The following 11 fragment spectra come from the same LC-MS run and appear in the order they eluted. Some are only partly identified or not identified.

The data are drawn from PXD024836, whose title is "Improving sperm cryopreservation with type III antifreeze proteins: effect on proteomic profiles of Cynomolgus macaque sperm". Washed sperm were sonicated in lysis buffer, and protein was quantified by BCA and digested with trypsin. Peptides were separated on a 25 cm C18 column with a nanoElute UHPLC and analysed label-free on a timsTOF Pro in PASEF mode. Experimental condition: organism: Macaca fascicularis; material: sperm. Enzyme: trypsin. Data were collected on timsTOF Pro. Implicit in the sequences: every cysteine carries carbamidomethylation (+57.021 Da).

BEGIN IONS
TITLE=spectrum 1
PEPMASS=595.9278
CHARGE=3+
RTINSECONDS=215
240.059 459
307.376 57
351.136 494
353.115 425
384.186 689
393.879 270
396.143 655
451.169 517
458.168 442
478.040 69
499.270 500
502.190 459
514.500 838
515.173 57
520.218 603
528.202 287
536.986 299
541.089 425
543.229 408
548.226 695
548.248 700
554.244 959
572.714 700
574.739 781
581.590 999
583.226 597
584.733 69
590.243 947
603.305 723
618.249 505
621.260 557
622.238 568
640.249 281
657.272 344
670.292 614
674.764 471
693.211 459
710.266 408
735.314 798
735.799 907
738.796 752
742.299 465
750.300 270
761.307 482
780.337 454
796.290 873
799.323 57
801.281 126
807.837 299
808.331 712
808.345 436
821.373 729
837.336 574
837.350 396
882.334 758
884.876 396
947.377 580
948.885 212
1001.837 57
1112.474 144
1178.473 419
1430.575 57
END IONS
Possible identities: no peptide assigned

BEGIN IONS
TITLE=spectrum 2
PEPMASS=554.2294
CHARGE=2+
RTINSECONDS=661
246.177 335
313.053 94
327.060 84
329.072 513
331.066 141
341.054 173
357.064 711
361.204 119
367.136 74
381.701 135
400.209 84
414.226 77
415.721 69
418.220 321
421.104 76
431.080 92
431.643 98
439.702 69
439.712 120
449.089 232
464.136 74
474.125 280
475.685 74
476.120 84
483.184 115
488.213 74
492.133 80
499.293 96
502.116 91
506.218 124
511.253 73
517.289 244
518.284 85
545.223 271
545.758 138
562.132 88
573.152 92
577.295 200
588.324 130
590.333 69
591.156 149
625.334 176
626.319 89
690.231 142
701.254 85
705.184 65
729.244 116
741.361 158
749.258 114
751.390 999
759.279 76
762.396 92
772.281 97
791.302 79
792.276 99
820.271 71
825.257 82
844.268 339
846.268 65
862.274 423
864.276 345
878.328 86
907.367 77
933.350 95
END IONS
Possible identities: no peptide assigned

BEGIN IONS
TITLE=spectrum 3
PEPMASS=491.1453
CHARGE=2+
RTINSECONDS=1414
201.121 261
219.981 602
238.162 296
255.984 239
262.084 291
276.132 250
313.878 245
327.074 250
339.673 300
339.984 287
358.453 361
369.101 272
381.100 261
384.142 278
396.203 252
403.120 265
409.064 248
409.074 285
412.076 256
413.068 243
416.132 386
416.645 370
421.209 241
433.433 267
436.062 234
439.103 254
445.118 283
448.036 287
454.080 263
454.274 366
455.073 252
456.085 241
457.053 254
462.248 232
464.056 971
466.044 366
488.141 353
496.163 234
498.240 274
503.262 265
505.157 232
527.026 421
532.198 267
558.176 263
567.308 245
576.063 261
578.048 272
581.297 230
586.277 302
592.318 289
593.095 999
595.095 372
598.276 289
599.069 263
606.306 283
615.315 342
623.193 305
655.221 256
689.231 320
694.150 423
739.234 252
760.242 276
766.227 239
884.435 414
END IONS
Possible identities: none found

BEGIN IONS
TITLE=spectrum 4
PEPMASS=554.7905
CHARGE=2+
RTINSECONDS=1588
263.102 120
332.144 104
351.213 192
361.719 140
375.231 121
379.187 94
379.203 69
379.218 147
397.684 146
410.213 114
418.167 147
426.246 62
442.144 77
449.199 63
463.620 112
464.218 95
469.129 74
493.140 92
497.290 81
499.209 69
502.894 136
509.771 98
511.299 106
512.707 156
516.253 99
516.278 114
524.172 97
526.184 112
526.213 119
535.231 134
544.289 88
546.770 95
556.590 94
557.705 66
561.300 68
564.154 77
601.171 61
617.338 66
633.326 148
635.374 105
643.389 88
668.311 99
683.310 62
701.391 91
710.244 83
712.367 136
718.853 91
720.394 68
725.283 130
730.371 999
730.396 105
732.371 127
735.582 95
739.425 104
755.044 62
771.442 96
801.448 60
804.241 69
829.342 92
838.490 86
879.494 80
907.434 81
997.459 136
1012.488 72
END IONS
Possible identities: no peptide assigned

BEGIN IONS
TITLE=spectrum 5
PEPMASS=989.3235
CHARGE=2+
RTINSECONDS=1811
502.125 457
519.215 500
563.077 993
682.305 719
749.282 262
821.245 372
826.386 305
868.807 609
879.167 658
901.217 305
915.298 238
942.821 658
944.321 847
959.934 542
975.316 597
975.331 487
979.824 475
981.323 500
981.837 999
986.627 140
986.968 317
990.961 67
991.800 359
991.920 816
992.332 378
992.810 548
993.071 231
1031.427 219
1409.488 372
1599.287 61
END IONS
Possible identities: not identified

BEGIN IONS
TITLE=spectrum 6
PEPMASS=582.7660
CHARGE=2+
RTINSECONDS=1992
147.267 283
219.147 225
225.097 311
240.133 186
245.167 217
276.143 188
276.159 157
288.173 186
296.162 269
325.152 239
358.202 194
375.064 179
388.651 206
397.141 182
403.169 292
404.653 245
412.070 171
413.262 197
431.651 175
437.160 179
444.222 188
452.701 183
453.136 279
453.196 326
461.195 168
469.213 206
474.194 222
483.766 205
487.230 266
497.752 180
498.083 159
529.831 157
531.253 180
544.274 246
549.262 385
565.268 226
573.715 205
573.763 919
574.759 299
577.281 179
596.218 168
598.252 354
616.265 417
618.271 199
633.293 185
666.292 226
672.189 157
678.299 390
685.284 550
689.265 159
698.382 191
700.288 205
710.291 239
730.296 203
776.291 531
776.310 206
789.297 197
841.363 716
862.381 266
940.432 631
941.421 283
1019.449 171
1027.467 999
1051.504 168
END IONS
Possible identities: unassigned

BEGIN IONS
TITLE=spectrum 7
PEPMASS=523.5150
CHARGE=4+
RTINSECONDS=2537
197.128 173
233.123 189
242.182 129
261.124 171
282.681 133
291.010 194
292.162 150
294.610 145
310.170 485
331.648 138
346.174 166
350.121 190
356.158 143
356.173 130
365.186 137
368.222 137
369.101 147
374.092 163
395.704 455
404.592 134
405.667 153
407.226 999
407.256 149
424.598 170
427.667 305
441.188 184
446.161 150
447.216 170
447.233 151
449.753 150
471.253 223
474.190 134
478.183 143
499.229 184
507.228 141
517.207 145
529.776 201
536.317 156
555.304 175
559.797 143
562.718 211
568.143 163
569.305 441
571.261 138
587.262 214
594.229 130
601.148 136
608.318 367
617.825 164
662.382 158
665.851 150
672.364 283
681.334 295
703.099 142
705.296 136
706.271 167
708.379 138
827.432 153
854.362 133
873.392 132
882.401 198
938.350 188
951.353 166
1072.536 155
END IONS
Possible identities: unassigned

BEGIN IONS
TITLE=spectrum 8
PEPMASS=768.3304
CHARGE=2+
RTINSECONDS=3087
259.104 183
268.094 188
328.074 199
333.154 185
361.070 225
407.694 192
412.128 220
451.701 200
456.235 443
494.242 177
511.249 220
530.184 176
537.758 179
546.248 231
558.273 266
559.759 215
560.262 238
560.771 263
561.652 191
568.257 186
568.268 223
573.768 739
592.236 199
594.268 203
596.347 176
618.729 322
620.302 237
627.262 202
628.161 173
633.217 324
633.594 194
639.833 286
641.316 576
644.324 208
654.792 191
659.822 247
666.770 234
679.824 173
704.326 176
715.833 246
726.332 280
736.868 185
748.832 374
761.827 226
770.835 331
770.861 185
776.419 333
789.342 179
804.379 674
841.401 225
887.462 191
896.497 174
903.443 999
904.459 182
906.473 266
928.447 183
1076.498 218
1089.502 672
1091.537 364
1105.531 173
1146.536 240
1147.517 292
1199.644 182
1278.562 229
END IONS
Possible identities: unassigned

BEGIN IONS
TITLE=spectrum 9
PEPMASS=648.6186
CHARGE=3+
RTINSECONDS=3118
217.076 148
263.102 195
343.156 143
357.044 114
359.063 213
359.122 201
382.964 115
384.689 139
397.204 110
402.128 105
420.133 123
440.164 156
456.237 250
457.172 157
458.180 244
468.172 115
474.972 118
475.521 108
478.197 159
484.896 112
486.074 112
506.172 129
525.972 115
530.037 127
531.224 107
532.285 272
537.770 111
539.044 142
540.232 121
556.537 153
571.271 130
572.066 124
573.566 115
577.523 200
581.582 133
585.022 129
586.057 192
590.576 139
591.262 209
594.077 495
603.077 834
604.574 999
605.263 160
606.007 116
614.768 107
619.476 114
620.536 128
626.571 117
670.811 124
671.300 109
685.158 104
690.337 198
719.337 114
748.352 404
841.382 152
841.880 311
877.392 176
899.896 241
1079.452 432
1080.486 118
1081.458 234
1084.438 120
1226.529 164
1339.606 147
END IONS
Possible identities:
  MPAAFSLFEHYDDSSAR (45%)
Peak assignments: [(531.224, "y9-H2O++"), (540.232, "y9++"), (605.263, "y10-NH3++"), (1079.452, "y9+"), (1226.529, "y10+"), (1339.606, "y11+")]

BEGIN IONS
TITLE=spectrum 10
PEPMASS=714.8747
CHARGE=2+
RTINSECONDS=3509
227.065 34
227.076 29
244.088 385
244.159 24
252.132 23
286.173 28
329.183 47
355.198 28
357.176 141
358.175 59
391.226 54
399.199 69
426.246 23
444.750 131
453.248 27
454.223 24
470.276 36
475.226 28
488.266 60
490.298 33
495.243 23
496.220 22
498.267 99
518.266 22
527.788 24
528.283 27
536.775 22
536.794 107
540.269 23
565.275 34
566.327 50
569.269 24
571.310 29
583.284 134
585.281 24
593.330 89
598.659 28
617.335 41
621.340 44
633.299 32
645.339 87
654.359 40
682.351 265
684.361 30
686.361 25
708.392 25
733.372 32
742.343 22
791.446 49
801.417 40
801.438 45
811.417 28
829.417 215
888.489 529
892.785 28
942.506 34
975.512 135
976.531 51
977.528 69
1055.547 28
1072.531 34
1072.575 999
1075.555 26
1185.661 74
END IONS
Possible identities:
  DQIPSPGLMVFPK (90%)
Bond coverage: 9 of 12
Peak assignments: [(227.065, "b2-NH3+"), (244.088, "b2+"), (244.159, "y2+"), (329.183, "a3+"), (357.176, "b3+"), (391.226, "y3+"), (444.750, "y8++"), (454.223, "b4+"), (488.266, "y9++"), (490.298, "y4+"), (498.267, "internal PGLMV"), (527.788, "y10-H2O++"), (528.283, "y10-NH3++"), (536.794, "y10++"), (583.284, "internal PSPGLM"), (593.330, "y11++"), (621.340, "y5+"), (645.339, "internal PGLMVF"), (791.446, "y7+"), (888.489, "y8+"), (975.512, "y9+"), (1055.547, "y10-NH3+"), (1072.575, "y10+"), (1185.661, "y11+")]

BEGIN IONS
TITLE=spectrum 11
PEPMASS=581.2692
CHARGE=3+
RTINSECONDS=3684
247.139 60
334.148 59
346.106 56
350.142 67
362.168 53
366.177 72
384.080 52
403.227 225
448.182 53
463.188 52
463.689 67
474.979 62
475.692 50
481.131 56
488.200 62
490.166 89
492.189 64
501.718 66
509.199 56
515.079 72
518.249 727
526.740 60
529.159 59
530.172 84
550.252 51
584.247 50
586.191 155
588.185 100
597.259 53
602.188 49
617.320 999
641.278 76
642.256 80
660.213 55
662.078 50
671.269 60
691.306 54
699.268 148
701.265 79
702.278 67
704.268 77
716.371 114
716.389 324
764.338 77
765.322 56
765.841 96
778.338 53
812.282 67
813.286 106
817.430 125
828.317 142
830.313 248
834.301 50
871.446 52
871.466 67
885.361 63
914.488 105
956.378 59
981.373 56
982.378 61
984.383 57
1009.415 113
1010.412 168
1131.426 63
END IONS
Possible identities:
  GLGMVDHACNPSTLGGR (55%)
  DASSSPASTASSASSTSLK (10%)
Different peptides fit this precursor.
Peak assignments for the first candidate: no assignments